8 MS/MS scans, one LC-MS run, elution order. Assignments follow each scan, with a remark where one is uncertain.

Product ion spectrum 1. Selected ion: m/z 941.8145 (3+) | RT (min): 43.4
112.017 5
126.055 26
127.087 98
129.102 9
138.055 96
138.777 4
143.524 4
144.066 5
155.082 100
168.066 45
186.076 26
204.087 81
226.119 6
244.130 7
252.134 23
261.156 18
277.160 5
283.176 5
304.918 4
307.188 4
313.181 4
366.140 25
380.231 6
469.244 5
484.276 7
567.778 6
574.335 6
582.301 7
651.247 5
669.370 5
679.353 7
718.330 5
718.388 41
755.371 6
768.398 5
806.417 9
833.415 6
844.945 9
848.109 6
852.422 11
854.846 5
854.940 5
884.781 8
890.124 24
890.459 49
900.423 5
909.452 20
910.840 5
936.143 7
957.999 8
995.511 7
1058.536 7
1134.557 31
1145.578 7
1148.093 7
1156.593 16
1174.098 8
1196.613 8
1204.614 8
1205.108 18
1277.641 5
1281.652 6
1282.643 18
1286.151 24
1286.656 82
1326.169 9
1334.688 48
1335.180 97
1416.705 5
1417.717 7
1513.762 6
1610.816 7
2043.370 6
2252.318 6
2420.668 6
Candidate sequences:
- GPPPQGGN(+0.98)KPQGPPPPGKPQGPPPQGDNK (60%)
- GPPPQGGNKPQGPPPPGKPQ(+0.98)GPPPQGDNK (15%)
- GPPPQGGNKPQ(+0.98)GPPPPGKPQGPPPQGDNK (5%)
- GPPPQGGNKPQGPPPPGKPQGPPPQGDNK at M+1 (5%)
Protein match: Basic salivary proline-rich protein 2 (PRB2, P02812)
Fragment ions for the leading candidate: 155.08 is b2; 127.09 is a2; 1335.18 is y27^2; 1286.66 is y26^2; 890.46 is y27^3; 1134.56 is y11; 252.13 is b3; 909.45 is y9; 261.16 is y2; 852.42 is y8; 129.10 is y1-18; 1326.17 is y27-18^2; 958.00 is b20^2; 1174.10 is y24^2; 1145.58 is y23^2; 936.14 is prec-17^3; 244.13 is y2-17; 995.51 is y20^2; 1417.72 is y14 M+1; 1610.82 is y16; 226.12 is int. PQ; 380.23 is int. PPGK; 1513.76 is y15; 755.37 is y7; 574.34 is int. PPPPGK; 567.78 is y11^2; 1277.64 is y26-18^2; 469.24 is int. N(+0.98)KPQ; 1416.71 is y14; 283.18 is int. PGK

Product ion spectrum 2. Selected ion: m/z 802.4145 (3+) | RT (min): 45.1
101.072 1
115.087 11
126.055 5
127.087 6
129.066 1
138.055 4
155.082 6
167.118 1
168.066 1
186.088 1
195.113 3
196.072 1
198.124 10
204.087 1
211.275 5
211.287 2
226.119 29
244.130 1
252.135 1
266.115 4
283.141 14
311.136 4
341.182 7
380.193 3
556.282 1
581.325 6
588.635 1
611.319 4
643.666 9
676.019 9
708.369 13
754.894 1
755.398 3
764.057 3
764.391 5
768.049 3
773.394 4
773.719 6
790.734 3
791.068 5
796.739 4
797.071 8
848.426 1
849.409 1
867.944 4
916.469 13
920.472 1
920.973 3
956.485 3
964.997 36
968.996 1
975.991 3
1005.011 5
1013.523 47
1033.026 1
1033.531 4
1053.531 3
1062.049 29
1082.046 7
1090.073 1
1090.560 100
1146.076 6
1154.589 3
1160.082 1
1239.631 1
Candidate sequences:
- PQGPPPPPQGGRPHRPPQ(+0.98)GQPPQ (65%)
- PQGPPPPPQ(+0.98)GGRPHRPPQGQPPQ (25%)
- PQGPPPPPQGGRPHRPPQGQ(+0.98)PPQ (5%)
Protein match: Basic salivary proline-rich protein 3 (PRB3, Q04118)
Protein positions: 329-351
Fragment ions for the leading candidate: 1090.56 is y21^2; 1013.52 is y19^2; 965.00 is y18^2; 226.12 is b2; 1062.05 is y20^2; 283.14 is b3; 708.37 is y20^3; 916.47 is y17^2; 198.12 is a2; 797.07 is prec-17^3 M+1; 1082.05 is y21-17^2; 341.18 is y3; 155.08 is int. GP; 1146.08 is y22-17^2; 127.09 is int. GP-28; 1005.01 is y19-17^2; 266.12 is b3-17; 796.74 is prec-17^3; 867.94 is y16^2; 195.11 is int. PP; 1154.59 is y22^2; 956.49 is y18-17^2; 1053.53 is y20-17^2; 380.19 is b4; 1033.03 is b20^2; 244.13 is y2; 252.14 is int. GPP; 101.07 is imm Q; 1239.63 is y11; 186.09 is int. QG; 849.41 is y8; 129.07 is y1-18; 969.00 is b19^2; 167.12 is int. PP-28

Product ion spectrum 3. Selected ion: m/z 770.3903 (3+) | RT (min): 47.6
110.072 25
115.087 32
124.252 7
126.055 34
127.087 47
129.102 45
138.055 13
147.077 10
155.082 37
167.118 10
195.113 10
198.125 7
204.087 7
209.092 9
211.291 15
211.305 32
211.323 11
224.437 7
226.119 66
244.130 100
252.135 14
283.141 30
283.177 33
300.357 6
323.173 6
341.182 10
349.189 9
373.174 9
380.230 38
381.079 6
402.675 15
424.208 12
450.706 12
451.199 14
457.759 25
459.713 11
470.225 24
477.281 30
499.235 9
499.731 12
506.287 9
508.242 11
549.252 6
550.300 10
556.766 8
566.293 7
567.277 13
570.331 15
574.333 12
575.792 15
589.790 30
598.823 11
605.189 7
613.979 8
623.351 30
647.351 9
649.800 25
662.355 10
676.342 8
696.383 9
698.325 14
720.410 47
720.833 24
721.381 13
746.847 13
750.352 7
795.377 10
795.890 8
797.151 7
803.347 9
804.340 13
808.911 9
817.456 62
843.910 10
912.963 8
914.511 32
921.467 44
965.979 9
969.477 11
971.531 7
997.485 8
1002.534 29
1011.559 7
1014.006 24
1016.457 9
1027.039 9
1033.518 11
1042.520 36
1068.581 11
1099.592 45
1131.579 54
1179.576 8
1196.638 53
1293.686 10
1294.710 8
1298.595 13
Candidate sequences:
- PQGPPQQGGHQ(+0.98)QGPPPPPPGKPQ (30%)
- PQGPPQQGGHQQ(+0.98)GPPPPPPGKPQ (30%)
- PQGPPQQ(+0.98)GGHQQGPPPPPPGKPQ (20%)
- PQGPPQ(+0.98)QGGHQQGPPPPPPGKPQ (15%)
Protein match: Salivary acidic proline-rich phosphoprotein 1/2 (PRH1, P02810)
Protein positions: 125-147
Fragment ions for the leading candidate: 244.13 is y2; 226.12 is b2; 817.46 is y8; 1196.64 is y12; 720.41 is y7; 380.23 is int. PPGK; 1042.52 is y21^2; 283.18 is int. PGK; 914.51 is y9; 283.14 is b3; 477.28 is int. PPPGK; 623.35 is y6; 110.07 is imm H; 457.76 is y9^2; 649.80 is b13^2; 1014.01 is y20^2; 252.14 is int. GPP; 698.33 is b14^2; 746.85 is b15^2; 1298.60 is b13; 574.33 is int. PPPPGK; 1068.58 is y11; 1033.52 is b21^2; 969.48 is b20^2; 598.82 is y12^2; 843.91 is b17^2; 795.38 is b16^2; 147.08 is y1; 506.29 is y10^2; 209.09 is b2-17; 349.19 is int. GPPP; 676.34 is y20^3; 1011.56 is y10; 198.13 is a2; 323.17 is int. PPQ

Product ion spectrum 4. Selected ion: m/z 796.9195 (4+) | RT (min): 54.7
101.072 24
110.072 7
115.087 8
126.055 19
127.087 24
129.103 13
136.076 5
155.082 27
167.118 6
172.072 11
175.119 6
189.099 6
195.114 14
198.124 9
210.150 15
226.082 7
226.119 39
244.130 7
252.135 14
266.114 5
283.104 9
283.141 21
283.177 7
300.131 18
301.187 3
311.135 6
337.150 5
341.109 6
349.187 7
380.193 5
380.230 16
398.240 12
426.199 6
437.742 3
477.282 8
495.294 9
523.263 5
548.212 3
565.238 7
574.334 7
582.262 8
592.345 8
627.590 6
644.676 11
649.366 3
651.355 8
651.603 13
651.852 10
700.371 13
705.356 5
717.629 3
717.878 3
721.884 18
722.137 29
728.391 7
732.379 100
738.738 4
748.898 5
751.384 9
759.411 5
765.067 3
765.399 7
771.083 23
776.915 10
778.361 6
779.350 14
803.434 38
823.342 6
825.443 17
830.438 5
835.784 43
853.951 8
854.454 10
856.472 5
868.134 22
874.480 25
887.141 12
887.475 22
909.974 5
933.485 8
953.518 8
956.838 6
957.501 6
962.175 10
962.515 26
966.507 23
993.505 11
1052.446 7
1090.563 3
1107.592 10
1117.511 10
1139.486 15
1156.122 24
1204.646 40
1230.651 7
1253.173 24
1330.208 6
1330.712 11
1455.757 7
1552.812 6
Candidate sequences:
- GNQPQGPPPPPGKPQGPPPQGGNKPQGPPPPGK at M+1 (90%)
Fragment ions: 835.78 is y26^3; 1204.65 is y25^2; 803.43 is y25^3; 722.14 is y30^4 M+1; 962.52 is y30^3 M+1; 874.48 is y9; 1156.12 is y24^2; 101.07 is imm Q; 1253.17 is y26^2; 966.51 is y20^2; 771.08 is y24^3; 868.13 is y27^3; 887.48 is y28^3 M+1; 283.14 is int. PQG; 300.13 is b3; 721.88 is y30^4; 825.44 is y17^2; 380.23 is y4-18; 252.14 is int. GPP; 129.10 is y1-18; 398.24 is y4; 887.14 is y28^3; 1330.71 is y28^2 M+1; 644.68 is y20^3; 172.07 is b2; 776.92 is y16^2; 1107.59 is y23^2; 854.45 is y18^2 M+1; 962.18 is y30^3; 495.29 is y5; 283.10 is b3-17; 592.35 is y6; 582.26 is b6; 853.95 is y18^2; 477.28 is int. PPPGK; 349.19 is int. GPPP; 574.33 is int. PPPPGK; 728.39 is y15^2; 283.18 is y3-18; 565.24 is b6-17; 1230.65 is y13; 1455.76 is y15; 1330.21 is y28^2; 1552.81 is y16; 380.19 is int. PQGP; 738.74 is y23^3; 437.74 is y9^2; 649.37 is y7; 301.19 is y3

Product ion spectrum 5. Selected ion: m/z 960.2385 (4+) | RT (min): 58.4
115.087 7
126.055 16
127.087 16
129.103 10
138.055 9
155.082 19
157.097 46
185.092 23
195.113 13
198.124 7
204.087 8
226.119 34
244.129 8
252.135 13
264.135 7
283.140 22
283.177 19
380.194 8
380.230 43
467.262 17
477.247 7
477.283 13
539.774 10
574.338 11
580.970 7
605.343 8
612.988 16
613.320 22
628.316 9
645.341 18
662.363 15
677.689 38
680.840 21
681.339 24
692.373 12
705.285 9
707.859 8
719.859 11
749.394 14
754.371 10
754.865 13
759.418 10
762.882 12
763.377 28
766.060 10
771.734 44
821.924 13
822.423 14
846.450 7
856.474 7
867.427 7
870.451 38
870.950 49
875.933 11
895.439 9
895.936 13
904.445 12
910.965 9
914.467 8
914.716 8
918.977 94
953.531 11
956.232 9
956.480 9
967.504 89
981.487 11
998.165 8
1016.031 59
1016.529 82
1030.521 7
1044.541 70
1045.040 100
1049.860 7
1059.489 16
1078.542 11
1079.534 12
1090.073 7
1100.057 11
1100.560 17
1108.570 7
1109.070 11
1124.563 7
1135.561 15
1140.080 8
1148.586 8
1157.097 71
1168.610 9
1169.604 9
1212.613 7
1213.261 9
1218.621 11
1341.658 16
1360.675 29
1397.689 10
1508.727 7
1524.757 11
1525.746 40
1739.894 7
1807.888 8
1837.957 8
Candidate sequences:
- SPPGKPQGPPPQGGN(+0.98)QPQGPPPPPGKPQGPPQQGGNRPQ (80%)
- SPPGKPQGPPPQGGNQ(+0.98)PQGPPPPPGKPQGPPQQGGNRPQ (15%)
Protein match: Basic salivary proline-rich protein 1 (PRB1, P04280)
Protein positions: 214-252
Fragment ions for the leading candidate: 1045.04 is y21^2 M+1; 918.98 is y18^2; 967.50 is y19^2; 1016.53 is y20^2 M+1; 1157.10 is y23^2; 1044.54 is y21^2; 1016.03 is y20^2; 870.95 is y17^2 M+1; 157.10 is a2; 771.73 is y23^3; 380.23 is int. PPGK; 1525.75 is b16; 870.45 is y17^2; 677.69 is y20^3; 226.12 is y2-18; 1360.68 is y13; 763.38 is b16^2; 681.34 is y13^2 M+1; 185.09 is b2; 283.14 is int. PQG; 613.32 is b13^2; 680.84 is y13^2; 283.18 is int. PGK; 155.08 is int. PG; 645.34 is y19^3; 467.26 is b5; 1100.56 is y22-17^2 M+1; 127.09 is int. PG-28; 612.99 is y18^3; 1135.56 is y11; 749.39 is b8; 822.42 is y16^2 M+1; 754.87 is b16-17^2; 195.11 is int. PP; 252.14 is int. PPG; 477.28 is int. PPGKP; 895.94 is b19-17^2; 821.92 is y16^2; 904.45 is b19^2; 692.37 is b7; 1078.54 is y10; 875.93 is b18^2; 574.34 is int. PPPPGK; 1100.06 is y22-17^2; 981.49 is y9; 1218.62 is y37^3; 1109.07 is y22^2 M+1; 754.37 is b16-18^2; 539.77 is y10^2; 1397.69 is b15; 895.44 is b19-18^2; 1169.60 is b12 M+1; 628.32 is y6; 1168.61 is b12; 244.13 is y2; 1807.89 is b19; 605.34 is int. PPGKPQ; 1148.59 is y23-17^2; 998.17 is y30^3; 380.19 is int. PQGP; 1030.52 is y31^3; 1124.56 is y34^3; 846.45 is b9; 477.25 is int. PQGPP; 1739.89 is y17; 264.14 is b3-18; 1212.61 is y24-17^2; 1508.73 is b16-17; 1108.57 is y22^2

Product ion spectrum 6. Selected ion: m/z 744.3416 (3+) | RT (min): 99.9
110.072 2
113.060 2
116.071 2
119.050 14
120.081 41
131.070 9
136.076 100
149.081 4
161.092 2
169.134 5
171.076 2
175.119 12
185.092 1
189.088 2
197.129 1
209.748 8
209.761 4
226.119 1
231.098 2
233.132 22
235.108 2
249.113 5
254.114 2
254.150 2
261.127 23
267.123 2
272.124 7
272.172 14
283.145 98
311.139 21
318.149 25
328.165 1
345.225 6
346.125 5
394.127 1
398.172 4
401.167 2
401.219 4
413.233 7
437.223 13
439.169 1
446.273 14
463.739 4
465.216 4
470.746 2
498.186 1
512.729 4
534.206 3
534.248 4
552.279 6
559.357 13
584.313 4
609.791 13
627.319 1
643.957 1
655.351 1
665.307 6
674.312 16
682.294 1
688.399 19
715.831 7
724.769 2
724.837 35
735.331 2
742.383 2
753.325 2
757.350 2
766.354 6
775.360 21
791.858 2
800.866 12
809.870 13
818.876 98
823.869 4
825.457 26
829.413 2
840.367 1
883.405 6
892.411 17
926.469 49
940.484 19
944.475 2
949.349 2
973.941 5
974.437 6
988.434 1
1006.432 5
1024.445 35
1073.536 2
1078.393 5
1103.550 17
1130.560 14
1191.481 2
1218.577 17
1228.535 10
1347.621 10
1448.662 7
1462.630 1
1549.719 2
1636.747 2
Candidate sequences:
- (+42.01)-GGKYFSTTEDYDHEITGLR (75%)
- GGK(+42.01)YFSTTEDYDHEITGLR (10%)
Protein match: Pancreatic adenocarcinoma up-regulated factor (ZG16B, Q96DA0)
Protein positions: 24-42
Fragment ions for the leading candidate: 136.08 is imm Y; 283.15 is int. YF-28; 818.88 is y14^2; 120.08 is imm F; 724.84 is y12^2; 825.46 is y7; 311.14 is int. YF; 775.36 is y13^2; 688.40 is y6; 940.48 is y8; 892.41 is y15^2; 1218.58 is y10; 1103.55 is y9; 674.31 is y11^2; 446.27 is y4; 809.87 is y14-18^2; 559.36 is y5; 609.79 is y10^2; 175.12 is y1; 1347.62 is y11; 715.83 is y12-18^2; 1448.66 is y12; 413.23 is y7^2; 974.44 is y16^2 M+1; 345.23 is y3; 883.41 is y15-18^2; 552.28 is y9^2; 665.31 is y11-18^2; 973.94 is y16^2; 346.13 is int. TED; 398.17 is int. YFS; 189.09 is int. ST; 161.09 is int. ST-28; 1636.75 is y14; 110.07 is imm H; 470.75 is y8^2; 1549.72 is y13; 171.08 is int. ST-18; 231.10 is int. TE; 235.11 is int. FS; 394.13 is int. DYD

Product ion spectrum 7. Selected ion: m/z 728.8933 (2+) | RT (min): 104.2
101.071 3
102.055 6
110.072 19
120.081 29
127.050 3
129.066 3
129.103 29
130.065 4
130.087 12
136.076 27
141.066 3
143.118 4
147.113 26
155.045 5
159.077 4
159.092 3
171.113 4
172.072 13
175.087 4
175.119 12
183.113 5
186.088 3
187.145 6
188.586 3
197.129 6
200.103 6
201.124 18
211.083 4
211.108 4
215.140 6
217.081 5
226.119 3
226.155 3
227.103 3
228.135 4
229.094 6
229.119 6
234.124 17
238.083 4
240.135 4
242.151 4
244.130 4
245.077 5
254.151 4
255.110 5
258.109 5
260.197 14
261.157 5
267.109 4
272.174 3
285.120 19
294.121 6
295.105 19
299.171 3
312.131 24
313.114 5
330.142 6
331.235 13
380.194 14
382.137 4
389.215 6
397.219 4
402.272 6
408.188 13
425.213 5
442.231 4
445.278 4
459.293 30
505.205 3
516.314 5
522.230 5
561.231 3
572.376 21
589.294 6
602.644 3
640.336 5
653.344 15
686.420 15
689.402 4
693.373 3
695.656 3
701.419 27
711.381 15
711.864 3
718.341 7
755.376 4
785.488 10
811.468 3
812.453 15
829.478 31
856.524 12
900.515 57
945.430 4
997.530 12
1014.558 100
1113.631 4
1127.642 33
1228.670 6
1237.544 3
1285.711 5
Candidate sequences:
- GNGTINAQELGAALK (99%)
Protein match: Calmodulin-like protein 5 (CALML5, Q9NZT1)
Protein positions: 24-38
Fragment ions: 1014.56 is y10; 900.52 is y9; 1127.64 is y11; 829.48 is y8; 459.29 is y5; 129.10 is y1-18; 701.42 is y7; 147.11 is y1; 312.13 is b4-18; 572.38 is y6; 812.45 is y8-17; 260.20 is y2; 331.24 is y3; 172.07 is b2; 130.09 is y1-17; 997.53 is y10-17; 187.15 is int. TI-28; 102.06 is imm E; 229.09 is b3; 330.14 is b4; 402.27 is y4; 215.14 is int. TI; 197.13 is int. TI-18; 200.10 is int. AQ; 155.05 is b2-17; 258.11 is int. QE; 313.11 is b4-17; 425.21 is b5-18; 1285.71 is y13; 242.15 is int. LGA; 143.12 is int. LG-28; 159.08 is int. GT; 171.11 is int. LG; 228.14 is int. IN; 211.08 is b3-18; 442.23 is int. AQEL; 299.17 is int. INA; 101.07 is imm Q; 129.07 is int. GA; 811.47 is y8-18; 141.07 is int. GT-18; 186.09 is int. NA

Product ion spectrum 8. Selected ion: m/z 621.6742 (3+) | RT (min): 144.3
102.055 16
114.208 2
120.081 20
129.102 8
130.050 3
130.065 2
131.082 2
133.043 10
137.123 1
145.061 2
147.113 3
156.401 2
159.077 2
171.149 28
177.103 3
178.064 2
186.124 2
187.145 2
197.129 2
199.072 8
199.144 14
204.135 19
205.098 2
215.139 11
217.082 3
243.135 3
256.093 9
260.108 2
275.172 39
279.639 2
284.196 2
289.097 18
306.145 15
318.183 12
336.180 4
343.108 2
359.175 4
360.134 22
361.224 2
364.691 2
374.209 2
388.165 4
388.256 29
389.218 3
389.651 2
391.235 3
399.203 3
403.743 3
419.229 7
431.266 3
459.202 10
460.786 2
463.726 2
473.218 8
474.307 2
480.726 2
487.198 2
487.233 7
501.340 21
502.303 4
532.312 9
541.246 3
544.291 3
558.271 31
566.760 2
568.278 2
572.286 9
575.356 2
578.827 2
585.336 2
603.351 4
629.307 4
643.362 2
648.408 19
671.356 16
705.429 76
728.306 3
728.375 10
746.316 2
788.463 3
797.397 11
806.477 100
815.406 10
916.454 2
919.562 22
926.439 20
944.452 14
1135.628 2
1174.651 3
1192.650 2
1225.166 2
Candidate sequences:
- VVC(+57.02)QALGSEITGFLLAGK (99%)
Protein match: Secretoglobin family 1D member 1 (SCGB1D1, O95968)
Protein positions: 22-39
Fragment ions: 806.48 is y8; 705.43 is y7; 275.17 is y3; 558.27 is b5; 388.26 is y4; 171.15 is a2; 919.56 is y9; 360.13 is int. C(+57.02)QA; 501.34 is y5; 120.08 is imm F; 926.44 is b9-18; 648.41 is y6; 204.14 is y2; 289.10 is int. C(+57.02)Q; 102.06 is imm E; 671.36 is b6; 306.15 is int. TGF; 199.14 is b2; 944.45 is b9; 318.18 is int. GFL; 215.14 is int. IT; 797.40 is b8-18; 459.20 is int. VC(+57.02)QA; 728.38 is b7; 133.04 is imm C(cam); 815.41 is b8; 473.22 is int. C(+57.02)QAL; 199.07 is int. SE-18; 129.10 is y1-18; 419.23 is int. ITGF; 487.23 is b4; 359.18 is b3; 388.17 is int. VC(+57.02)Q; 431.27 is int. GFLL; 541.25 is b5-17; 177.10 is int. GF-28; 147.11 is y1; 788.46 is y8-18; 217.08 is int. SE; 1174.65 is y12-18; 243.14 is int. EI; 403.74 is y8^2; 186.12 is y2-18; 260.11 is int. VC(+57.02); 1192.65 is y12; 187.15 is int. IT-28; 205.10 is int. GF; 131.08 is int. TG-28; 643.36 is a6; 916.45 is a9; 1135.63 is y11; 159.08 is int. TG; 197.13 is int. IT-18; 145.06 is int. GS

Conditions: This one is from Homo sapiens. Experimental condition: material: stimulated saliva; extract: LysC and trypsin digest; method: nano-LC C18 reversed phase, Q Exactive HF, top12 DDA HCD. Fragmentation mode: HCD.